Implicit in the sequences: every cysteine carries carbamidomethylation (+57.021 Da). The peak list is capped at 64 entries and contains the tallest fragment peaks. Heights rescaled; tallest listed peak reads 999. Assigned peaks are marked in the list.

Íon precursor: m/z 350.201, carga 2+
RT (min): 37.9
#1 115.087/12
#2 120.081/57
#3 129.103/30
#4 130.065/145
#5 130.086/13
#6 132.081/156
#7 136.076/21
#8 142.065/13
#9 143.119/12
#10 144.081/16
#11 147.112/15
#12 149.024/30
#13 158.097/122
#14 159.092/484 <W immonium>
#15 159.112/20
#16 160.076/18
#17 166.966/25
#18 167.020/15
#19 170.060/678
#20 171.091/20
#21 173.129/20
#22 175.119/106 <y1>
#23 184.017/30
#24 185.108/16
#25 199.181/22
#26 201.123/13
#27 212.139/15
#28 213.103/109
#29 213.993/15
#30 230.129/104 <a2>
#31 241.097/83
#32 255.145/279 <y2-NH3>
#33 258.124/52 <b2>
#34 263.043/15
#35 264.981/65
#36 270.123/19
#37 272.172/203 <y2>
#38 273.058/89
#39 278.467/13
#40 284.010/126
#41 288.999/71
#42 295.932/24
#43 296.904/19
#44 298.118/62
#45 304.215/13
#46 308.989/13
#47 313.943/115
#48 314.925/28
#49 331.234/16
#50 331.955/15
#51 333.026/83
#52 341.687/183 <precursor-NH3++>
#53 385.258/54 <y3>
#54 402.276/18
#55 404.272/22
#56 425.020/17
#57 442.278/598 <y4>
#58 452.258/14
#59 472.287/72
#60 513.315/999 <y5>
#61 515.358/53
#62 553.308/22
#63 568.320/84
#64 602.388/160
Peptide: WAGLPR 99%
Monoisotopic mass: 698.3864 Da; Cleavages seen: 5 of 5; Species: Homo sapiens; Neutral mass: 698.387 Da

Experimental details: The sample was prepared from Homo sapiens. Proteolysis was carried out with trypsin. Fragmentation was done with HCD.